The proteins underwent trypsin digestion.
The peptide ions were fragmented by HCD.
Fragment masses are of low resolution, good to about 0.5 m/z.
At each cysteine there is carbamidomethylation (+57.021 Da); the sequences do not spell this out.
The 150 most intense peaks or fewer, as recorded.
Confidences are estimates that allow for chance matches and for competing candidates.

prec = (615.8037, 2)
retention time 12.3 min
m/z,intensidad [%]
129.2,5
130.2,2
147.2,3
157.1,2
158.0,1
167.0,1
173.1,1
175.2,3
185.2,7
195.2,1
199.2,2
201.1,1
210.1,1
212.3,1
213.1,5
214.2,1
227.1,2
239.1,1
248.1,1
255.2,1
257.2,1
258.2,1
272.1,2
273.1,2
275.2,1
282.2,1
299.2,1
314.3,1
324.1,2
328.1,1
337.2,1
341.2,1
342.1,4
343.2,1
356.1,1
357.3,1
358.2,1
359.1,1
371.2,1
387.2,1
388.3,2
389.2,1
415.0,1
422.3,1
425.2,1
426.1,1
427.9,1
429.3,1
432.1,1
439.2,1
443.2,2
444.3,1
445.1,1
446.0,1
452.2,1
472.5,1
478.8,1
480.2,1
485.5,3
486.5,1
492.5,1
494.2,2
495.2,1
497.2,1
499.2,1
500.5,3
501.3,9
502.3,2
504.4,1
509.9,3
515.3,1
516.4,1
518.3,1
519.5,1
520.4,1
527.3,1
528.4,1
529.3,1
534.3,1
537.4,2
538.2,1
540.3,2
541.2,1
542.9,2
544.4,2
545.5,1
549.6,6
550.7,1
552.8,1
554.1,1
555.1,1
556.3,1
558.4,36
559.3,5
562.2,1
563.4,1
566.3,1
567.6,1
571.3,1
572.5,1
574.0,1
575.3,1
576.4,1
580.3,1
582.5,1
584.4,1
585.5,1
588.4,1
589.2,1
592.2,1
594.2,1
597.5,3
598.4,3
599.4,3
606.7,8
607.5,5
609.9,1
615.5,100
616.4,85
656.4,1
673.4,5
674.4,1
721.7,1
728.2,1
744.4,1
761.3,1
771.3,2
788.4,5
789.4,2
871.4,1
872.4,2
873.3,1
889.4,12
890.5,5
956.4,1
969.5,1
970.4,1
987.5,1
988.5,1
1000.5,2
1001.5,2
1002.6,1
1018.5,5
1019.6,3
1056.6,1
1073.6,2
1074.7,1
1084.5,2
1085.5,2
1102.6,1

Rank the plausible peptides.
DPETDERLQK
Match probability: 0.99

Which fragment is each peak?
{"147.2": "y(1)", "275.2": "y(2)", "388.3": "y(3)", "544.4": "y(4)", "673.4": "y(5)", "788.4": "y(6)", "889.4": "y(7)", "1018.5": "y(8)", "213.1": "b(2)", "342.1": "b(3)", "443.2": "b(4)", "956.4": "b(8)", "1084.5": "b(9)", "129.2": "y(1)-H2O", "871.4": "y(7)-H2O", "1000.5": "y(8)-H2O", "324.1": "b(3)-H2O", "425.2": "b(4)-H2O", "185.2": "a(2)", "558.4": "y(9)^2 or b(5)", "606.7": "precursor-H2O^2", "444.3": "b(4)+i", "674.4": "y(5)+i", "789.4": "y(6)+i", "890.5": "y(7)+i", "1019.6": "y(8)+i"}

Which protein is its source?
Na(+)/H(+) exchange regulatory cofactor NHE-RF1 (A0A480M1R3), residues 162 to 171 (shared; other genes: 17).

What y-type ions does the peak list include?
y1, y2, y3, y4, y5, y6, y7 and y8.